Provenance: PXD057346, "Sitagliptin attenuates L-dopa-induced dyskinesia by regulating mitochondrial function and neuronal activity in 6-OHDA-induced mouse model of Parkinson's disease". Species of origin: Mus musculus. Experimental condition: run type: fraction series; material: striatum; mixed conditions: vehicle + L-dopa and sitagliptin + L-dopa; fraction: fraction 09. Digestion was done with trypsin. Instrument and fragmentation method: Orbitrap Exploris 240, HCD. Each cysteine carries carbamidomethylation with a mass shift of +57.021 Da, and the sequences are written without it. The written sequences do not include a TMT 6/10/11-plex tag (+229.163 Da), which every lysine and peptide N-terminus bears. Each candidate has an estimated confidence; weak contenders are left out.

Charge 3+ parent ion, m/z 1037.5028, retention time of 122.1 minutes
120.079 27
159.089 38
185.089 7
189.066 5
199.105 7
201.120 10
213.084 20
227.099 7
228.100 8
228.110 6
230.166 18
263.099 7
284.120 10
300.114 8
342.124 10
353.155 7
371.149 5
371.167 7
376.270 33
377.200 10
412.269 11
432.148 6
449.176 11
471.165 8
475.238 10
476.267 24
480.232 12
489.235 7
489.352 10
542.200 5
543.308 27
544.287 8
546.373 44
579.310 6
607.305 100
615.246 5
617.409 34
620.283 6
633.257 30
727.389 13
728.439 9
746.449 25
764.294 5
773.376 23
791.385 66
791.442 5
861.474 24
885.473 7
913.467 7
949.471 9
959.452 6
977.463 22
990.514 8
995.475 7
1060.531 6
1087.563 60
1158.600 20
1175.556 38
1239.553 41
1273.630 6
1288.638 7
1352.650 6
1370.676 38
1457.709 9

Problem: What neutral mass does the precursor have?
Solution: Result 3109.487 Da; calc: (m/z − 1.00728) × 3.

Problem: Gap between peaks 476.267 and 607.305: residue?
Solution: gap=131.038; residue=methionine (M); residue mass=131.040

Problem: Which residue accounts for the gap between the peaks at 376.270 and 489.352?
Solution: That is a gap of 113.082, so it matches leucine or isoleucine (L/I) (residue mass 113.084).

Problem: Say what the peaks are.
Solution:
- y(1) +K, 376.270
- y(2) +I, 489.352
- y(3) +G, 546.373
- y(4) +A, 617.409
- y(5) +E, 746.449
- y(6) +D, 861.474
- y(7) +E, 990.514
- y(8) +P, 1087.563
- y(8)(2+), 544.287
- y(9) +A, 1158.600
- y(10) +D, 1273.630
- y(11) +P, 1370.676
- y(12) +S, 1457.709
- b(1) +M[Oxidation], 377.200
- b(2) +V, 476.267
- b(3) +M, 607.305
- b(5) +PS, 791.385
- b(6) +W, 977.463
- b(8) +FD, 1239.553
- y(5)-H2O, 728.439
- b(2)-CH4SO, 412.269
- b(3)-CH4SO, 543.308
- b(5)-CH4SO, 727.389
- b(5)-H2O, 773.376
- b(6)-CH4SO, 913.467
- b(6)-H2O, 959.452
- b(7)-CH4SO, 1060.531
- b(8)-CH4SO, 1175.556
- b(9)-CH4SO, 1288.638
- a(3), 579.310
- a(6), 949.471
- PS internal, 185.089
- MG internal, 189.066
- PE-CO internal, 199.105
- LS internal, 201.120
- PD internal, 213.084
- PE internal, 227.099
- FD internal, 263.099
- PDA internal, 284.120
- SPD internal, 300.114
- PED internal, 342.124
- PSW-H2O internal, 353.155
- SPDA internal, 371.149
- PSW internal, 371.167
- WFD internal, 449.176
- PEDE internal, 471.165
- PEDEA internal, 542.200
- PSWFD internal, 633.257
- imm(F), 120.079
- imm(W), 159.089
- tag ion, 230.166

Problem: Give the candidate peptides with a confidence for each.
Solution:
#1 M[Oxidation]VMPSWFDLMGLSPDAPEDEAGIK: confident, 99%

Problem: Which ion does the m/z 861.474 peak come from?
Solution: That peak, m/z 861.474, is y(6): the last 6 residues (DEAGIK), charge 1+.

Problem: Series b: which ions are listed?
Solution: b1, b2, b3, b5, b6 and b8.